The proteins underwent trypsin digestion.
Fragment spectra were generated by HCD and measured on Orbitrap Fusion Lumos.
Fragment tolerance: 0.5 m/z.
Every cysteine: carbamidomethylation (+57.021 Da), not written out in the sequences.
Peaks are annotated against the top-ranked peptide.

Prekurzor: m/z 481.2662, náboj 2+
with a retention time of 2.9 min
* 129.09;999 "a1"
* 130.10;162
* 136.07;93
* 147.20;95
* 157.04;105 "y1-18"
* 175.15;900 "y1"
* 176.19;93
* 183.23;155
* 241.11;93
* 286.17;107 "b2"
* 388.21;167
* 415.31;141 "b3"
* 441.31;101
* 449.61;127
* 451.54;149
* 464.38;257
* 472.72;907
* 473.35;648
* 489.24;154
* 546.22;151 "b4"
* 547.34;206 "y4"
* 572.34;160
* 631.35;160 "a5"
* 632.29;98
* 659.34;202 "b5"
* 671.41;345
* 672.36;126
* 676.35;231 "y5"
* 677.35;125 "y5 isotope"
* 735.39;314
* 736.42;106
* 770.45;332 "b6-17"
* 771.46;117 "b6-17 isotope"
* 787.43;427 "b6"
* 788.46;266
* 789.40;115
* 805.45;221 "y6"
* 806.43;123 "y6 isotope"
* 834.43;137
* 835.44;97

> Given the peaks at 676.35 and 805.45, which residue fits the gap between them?
They sit 129.10 apart, and that matches glutamate (E) (residue mass 129.04).

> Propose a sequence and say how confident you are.
REEMIKR
Conf.: confident

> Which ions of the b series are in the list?
b2, b3, b4, b5 and b6.

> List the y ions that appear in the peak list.
y1, y4, y5 and y6.

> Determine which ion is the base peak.
The ion observed at m/z 129.09 is a1. It represents the first residue (R), charge 1+, minus CO.

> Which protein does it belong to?
Glutaredoxin 3 (grxC, P0AC64), residues 41 to 47.